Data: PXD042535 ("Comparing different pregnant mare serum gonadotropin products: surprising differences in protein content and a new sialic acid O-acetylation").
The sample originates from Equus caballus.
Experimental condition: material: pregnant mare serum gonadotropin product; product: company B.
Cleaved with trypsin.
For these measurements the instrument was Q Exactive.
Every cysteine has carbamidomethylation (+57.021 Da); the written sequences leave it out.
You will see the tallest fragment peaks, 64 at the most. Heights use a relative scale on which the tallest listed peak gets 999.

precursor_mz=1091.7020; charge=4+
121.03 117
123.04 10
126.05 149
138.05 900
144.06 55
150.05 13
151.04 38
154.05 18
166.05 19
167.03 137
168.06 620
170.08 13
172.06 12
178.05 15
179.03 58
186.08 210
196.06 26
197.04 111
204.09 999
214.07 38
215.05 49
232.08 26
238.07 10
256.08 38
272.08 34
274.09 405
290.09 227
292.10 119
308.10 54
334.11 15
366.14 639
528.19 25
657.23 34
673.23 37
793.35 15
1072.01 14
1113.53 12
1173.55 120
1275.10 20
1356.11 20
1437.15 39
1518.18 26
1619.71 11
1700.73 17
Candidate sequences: unknown